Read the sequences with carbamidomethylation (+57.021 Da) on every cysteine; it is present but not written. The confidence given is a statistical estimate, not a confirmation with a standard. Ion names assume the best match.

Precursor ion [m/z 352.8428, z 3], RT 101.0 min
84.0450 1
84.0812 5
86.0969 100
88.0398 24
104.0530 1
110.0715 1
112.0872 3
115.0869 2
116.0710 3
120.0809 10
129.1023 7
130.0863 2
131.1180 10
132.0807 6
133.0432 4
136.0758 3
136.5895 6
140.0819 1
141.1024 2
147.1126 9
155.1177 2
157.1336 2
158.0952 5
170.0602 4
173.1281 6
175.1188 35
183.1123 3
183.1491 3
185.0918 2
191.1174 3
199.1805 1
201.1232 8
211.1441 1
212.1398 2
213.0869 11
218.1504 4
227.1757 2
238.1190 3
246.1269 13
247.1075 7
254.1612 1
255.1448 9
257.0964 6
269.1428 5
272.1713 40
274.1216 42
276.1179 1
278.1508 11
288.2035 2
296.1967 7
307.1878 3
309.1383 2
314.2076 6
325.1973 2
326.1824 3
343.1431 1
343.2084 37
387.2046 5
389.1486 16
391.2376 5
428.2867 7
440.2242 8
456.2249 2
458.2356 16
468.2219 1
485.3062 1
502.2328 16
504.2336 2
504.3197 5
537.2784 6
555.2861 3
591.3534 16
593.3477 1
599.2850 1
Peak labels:
| m/z | ion |
|---|---|
| 175.1188 | y1 +R |
| 272.1713 | y2 +P |
| 136.5895 | y2++ |
| 343.2084 | y3 +A |
| 458.2356 | y4 +D |
| 555.2861 | y5 +P |
| 278.1508 | y5++ |
| 274.1216 | b2 +IC |
| 387.2046 | b3 +L |
| 502.2328 | b4 +D |
| 599.2850 | b5 +P |
| 254.1612 | y2-H2O |
| 255.1448 | y2-NH3 |
| 325.1973 | y3-H2O |
| 326.1824 | y3-NH3 |
| 440.2242 | y4-H2O |
| 537.2784 | y5-H2O |
| 269.1428 | y5-H2O++ |
| 246.1269 | a2 |
| 185.0918 | int DP-CO |
| 213.0869 | int DP |
| 389.1486 | int CLD |
| 86.0969 | imm(L/I) |
| 88.0398 | imm(D) |
| 112.0872 | imm(R-NH3) |
| 133.0432 | imm(C(cam)) |
Shortlist:
#1 ICLDPDAPR: 0.99
Modifications: only the fixed ones; Formula: C44H73N13O15S; Monoisotopic mass: 1055.5070 Da; Matched intensity: 69%; Bonds covered: 7 of 8; Order not shown by the fragments: I1-C2

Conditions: The sample was obtained from Homo sapiens. Conditions of this sample: material: peripheral blood mononuclear cell nuclear extract; treatment: none (nuclear proteome); extract: nuclear extract, FASP digest; method: label-free, SAX fractionation; fraction: SAX pH 11. Digestion of the proteins employed trypsin. Peptide fragmentation: HCD.